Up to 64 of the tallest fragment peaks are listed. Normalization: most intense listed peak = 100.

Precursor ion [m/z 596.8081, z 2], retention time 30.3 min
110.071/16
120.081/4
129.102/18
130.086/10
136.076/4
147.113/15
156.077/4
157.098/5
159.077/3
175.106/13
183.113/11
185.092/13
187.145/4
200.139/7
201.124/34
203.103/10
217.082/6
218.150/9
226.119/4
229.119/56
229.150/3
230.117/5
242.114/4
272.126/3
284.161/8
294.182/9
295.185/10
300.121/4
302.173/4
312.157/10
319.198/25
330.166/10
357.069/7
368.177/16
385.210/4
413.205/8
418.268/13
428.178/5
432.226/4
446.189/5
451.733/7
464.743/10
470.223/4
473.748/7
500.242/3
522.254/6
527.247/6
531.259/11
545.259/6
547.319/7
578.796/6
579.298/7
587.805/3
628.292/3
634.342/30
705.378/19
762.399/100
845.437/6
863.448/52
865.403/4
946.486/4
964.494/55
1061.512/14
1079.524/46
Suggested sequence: IDTTGASEVTAK (confidence 99%)
Modifications: none; Precursor mass error: +2.8 ppm; Intensity explained: 74%; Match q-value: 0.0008; Protein match: Lysozyme g (lygl1, Q6DH80); Protein positions: 22-33; Neutral mass: 1191.602 Da; Residues whose order the peaks leave open: S7-E8
Fragment annotation:
m/z 129.102: y1-H2O+
m/z 130.086: y1-NH3+
m/z 147.113: y1+
m/z 159.077: internal TG
m/z 185.092: internal TT-H2O
m/z 200.139: y2-H2O+
m/z 201.124: a2+
m/z 203.103: internal TT
m/z 217.082: internal DT
m/z 218.150: y2+
m/z 229.119: b2+
m/z 302.173: a3+
m/z 312.157: b3-H2O+
m/z 319.198: y3+
m/z 330.166: b3+
m/z 413.205: b4-H2O+
m/z 418.268: y4+
m/z 432.226: y9++
m/z 470.223: b5-H2O+
m/z 473.748: y10-H2O++
m/z 531.259: y11-H2O++
m/z 587.805: precursor-H2O++
m/z 628.292: b7-H2O+
m/z 634.342: y6+
m/z 705.378: y7+
m/z 762.399: y8+
m/z 845.437: y9-H2O+
m/z 863.448: y9+
m/z 946.486: y10-H2O+
m/z 964.494: y10+
m/z 1061.512: y11-H2O+
m/z 1079.524: y11+

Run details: The material is from Danio rerio. Sample conditions: material: gut; genotype: wild type. Proteolysis was carried out with trypsin. The spectra come from Orbitrap Exploris 480, and fragmentation was by HCD.